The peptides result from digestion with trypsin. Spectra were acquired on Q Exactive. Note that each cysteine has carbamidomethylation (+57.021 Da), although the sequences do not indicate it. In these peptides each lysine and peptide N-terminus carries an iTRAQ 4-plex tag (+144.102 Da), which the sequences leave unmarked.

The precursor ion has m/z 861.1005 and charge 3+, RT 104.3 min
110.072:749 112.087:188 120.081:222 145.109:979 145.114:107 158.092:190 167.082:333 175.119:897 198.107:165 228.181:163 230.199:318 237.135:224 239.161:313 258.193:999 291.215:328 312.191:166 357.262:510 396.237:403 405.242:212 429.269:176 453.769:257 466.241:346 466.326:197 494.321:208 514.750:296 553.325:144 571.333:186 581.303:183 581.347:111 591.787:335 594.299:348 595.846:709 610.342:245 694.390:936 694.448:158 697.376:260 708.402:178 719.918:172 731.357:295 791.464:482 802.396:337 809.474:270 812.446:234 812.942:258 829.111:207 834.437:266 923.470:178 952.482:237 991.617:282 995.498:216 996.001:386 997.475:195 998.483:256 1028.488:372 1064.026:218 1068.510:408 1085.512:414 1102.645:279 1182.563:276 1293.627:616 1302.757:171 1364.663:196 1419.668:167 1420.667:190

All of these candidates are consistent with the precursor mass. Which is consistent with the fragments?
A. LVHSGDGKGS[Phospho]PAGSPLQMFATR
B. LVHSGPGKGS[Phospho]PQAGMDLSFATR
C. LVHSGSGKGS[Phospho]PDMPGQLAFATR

B; LVHSGPGKGS[Phospho]PQAGMDLSFATR. How many b and y ions does each candidate match? 5 for A, 10 for B and 5 for C.

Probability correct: 0.99
Peaks accounted for: 258.193 b1, 145.109 tag ion, 694.390 y6, 175.119 y1, 110.072 imm. H, 595.846 b10-H3PO4(2+), 1293.627 y12, 357.262 b2, 1068.510 y10, 996.001 y19-H3PO4(2+) 13C, 230.199 a1, 237.135 internal VH, 120.081 imm. F, 1064.026 y20-H3PO4(2+), 995.498 y19-H3PO4(2+), 494.321 b3, 466.326 a3, 997.475 y9, 158.092 y1-NH3, 1420.667 y14-H3PO4 13C, 112.087 imm. R-NH3, 581.303 y5, 708.402 b12-H3PO4(2+), 923.470 y17-H3PO4(2+), 1419.668 y14-H3PO4, 581.347 b4